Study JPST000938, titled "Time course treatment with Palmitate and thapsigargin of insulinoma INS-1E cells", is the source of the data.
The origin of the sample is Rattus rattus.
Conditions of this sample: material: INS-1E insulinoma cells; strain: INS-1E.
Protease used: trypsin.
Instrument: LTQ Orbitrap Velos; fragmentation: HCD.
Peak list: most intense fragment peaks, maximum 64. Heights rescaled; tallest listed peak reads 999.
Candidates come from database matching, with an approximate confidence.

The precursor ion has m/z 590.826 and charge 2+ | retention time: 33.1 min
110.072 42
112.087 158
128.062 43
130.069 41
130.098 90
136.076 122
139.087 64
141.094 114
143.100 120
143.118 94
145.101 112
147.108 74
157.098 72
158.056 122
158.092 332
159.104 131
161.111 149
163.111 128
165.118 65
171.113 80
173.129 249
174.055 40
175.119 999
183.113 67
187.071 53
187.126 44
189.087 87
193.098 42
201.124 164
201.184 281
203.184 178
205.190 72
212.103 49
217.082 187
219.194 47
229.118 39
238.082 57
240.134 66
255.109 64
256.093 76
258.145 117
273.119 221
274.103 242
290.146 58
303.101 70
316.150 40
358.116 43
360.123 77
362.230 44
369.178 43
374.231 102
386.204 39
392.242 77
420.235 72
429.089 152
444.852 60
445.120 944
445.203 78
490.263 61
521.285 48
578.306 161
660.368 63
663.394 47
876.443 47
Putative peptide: (itraq8)-SEGLSLDR (favoured, 80%); or (itraq8)-SEVASIDR (outside chance, 20%)
Different peptides fit this precursor.
Precursor neutral mass: 1179.637 Da
Ions assigned for the first candidate:
112.087 → immonium R-NH3
158.092 → y1-NH3
175.119 → y1
240.134 → int(GLS-H2O)
258.145 → int(GLS)
273.119 → y2-NH3
290.146 → y2
316.150 → int(SLD)
386.204 → y3-NH3
392.242 → b1
490.263 → y4
521.285 → b2
578.306 → b3
660.368 → y6